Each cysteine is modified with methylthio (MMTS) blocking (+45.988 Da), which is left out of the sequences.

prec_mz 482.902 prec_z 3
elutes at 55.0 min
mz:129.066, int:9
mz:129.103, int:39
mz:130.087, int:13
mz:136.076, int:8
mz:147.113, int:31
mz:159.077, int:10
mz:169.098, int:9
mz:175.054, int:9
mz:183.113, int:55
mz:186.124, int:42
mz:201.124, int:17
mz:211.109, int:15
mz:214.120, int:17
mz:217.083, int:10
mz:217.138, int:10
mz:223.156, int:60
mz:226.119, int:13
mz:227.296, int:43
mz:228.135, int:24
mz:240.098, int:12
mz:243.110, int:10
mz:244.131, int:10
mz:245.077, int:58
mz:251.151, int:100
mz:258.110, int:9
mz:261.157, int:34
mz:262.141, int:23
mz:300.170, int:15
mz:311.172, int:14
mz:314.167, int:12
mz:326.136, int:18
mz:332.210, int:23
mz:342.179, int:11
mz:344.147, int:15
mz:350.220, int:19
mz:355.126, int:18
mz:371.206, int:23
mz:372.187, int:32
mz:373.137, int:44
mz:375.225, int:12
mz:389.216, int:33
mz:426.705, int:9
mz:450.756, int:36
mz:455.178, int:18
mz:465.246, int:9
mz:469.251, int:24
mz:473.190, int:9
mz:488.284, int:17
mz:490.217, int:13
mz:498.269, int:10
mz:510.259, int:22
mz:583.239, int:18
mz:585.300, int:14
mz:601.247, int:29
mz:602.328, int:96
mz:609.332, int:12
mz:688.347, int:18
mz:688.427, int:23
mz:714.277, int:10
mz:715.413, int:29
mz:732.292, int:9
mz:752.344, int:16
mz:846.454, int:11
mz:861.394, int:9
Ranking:
  EVDEQMINVQNK (confidence 0.50)
  EVDEQMLNVQNK (confidence 0.50)
Observed mass: 1445.684 Da
Peak labels (best match):
ion	m/z
y1-H2O	129.103
y1-NH3	130.087
y1	147.113
a2	201.124
b2-H2O	211.109
y2-NH3	244.131
y2	261.157
b3-H2O	326.136
int(NVQ)	342.179
b3	344.147
int(DEQ-H2O)	355.126
y3-H2O	371.206
y3-NH3	372.187
int(DEQ)	373.137
y3	389.216
b4-H2O	455.178
b4	473.190
y4	488.284
b5-H2O	583.239
y5-NH3	585.300
b5	601.247
y5	602.328
b6-H2O	714.277
y6	715.413
b6	732.292
y7	846.454

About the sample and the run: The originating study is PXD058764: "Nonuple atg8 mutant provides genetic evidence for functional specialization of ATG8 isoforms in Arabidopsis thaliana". The analysed material came from Arabidopsis thaliana. The sample: strain: Col-0; material: seedlings, 7-day-old; extract: streptavidin pull-down of biotinylated proteins, on-bead trypsin digest. Enzyme used for proteolysis: trypsin. Fragment spectra were generated by HCD and measured on Orbitrap Exploris 480.